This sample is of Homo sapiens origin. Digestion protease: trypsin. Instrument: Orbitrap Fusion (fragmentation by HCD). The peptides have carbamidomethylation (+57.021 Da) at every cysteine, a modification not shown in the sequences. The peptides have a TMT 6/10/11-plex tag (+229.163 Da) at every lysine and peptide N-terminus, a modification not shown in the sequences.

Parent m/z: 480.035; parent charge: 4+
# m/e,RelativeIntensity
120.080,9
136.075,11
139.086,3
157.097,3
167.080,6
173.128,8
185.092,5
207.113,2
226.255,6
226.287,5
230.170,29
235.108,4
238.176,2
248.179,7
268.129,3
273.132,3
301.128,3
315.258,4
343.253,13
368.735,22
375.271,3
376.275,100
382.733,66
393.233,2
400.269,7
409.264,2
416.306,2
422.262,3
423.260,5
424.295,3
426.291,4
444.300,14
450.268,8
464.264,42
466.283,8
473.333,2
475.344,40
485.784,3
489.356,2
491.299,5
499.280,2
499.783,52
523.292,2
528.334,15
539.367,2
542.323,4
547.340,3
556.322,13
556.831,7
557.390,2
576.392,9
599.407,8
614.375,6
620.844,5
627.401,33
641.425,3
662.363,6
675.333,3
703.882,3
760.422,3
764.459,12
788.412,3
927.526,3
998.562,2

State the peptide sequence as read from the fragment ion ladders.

A precursor at m/z 480.035 with charge 4+ means a neutral mass of 1916.111 Da.

Stepping through the y ions from the C-terminus, beginning from water plus a proton (19.018):
y1 376.275: +357.257 = K(+229.16)
y2 475.344: +99.069 = V
y3 576.392: +101.048 = T
Between the last y ion and the whole peptide (MH+): 1340.73 = residues not identified by this step

In the b series, reading runs from the N-terminus and begins at a proton (1.007):
b1 343.253: +342.246 = L/I with the terminal +229.16
b2 400.269: +57.016 = G
b3 528.334: +128.065 = Q
b4 627.401: +99.067 = V
b5 764.459: +137.058 = H
b6 927.526: +163.067 = Y
b7 998.562: +71.036 = A

Joining the ladders at b 998.562 and y 576.392: 343.17 = residues not identified by this step

Together the steps give LGQVHYA[343.17 Da]TVK, with each open stretch written as its mass. L stands for leucine or isoleucine, which have the same mass.

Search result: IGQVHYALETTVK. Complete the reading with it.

- LET: calculated 343.174, observed 343.17
Peptide mass: 1916.114 Da (calculated).

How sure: 0.99
Peak identities:
136.075  immonium Y
207.113  int YA-CO
230.170  tag ion
235.108  int YA
238.176  y2 2+
273.132  int HY-CO
301.128  int HY
315.258  a1
343.253  b1
376.275  y1
382.733  b5 2+
400.269  b2
464.264  b6 2+
475.344  y2
499.783  b7 2+
528.334  b3
556.322  b8 2+
576.392  y3
599.407  a4
620.844  b9 2+
627.401  b4
662.363  b10-H2O 2+
764.459  b5
927.526  b6
998.562  b7